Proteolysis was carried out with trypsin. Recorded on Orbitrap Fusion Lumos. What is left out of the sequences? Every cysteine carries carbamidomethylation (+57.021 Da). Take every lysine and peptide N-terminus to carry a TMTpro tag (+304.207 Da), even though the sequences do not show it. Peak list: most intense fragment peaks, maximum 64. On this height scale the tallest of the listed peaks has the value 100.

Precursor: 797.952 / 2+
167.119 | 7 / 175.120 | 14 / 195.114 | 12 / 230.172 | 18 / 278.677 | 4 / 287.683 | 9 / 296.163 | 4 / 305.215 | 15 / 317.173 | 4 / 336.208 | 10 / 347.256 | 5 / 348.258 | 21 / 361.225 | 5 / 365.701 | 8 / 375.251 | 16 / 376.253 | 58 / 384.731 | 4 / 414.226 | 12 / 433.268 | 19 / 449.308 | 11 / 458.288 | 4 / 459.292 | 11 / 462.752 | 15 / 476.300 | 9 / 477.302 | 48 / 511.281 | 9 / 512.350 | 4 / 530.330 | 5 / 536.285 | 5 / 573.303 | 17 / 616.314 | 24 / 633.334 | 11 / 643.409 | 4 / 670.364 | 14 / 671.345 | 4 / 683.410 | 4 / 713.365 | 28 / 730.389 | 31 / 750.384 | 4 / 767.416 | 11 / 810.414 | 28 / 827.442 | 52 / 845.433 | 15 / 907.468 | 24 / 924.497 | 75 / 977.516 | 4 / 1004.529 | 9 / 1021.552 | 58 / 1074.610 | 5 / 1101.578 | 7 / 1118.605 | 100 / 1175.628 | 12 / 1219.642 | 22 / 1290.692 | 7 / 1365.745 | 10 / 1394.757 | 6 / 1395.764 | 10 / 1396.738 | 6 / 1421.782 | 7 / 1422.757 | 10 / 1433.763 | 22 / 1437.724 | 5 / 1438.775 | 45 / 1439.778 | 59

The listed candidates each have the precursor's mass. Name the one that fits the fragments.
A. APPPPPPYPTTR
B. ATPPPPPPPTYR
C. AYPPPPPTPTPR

B: ATPPPPPPPTYR.

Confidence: 99%
Peak annotations: 167.119 -> int PP-CO, 175.120 -> y1+, 195.114 -> int PP, 296.163 -> int TPP, 305.215 -> cleaved tag, 348.258 -> a1+, 365.701 -> y6++, 376.253 -> b1+, 414.226 -> y7++, 449.308 -> a2+, 459.292 -> b2-H2O+, 462.752 -> y8++, 477.302 -> b2+, 511.281 -> y9++, 536.285 -> y4+, 616.314 -> y5-NH3+, 633.334 -> y5+, 713.365 -> y6-NH3+, 730.389 -> y6+, 810.414 -> y7-NH3+, 827.442 -> y7+, 907.468 -> y8-NH3+, 924.497 -> y8+, 1004.529 -> y9-NH3+, 1021.552 -> y9+, 1101.578 -> y10-NH3+, 1118.605 -> y10+, 1219.642 -> y11+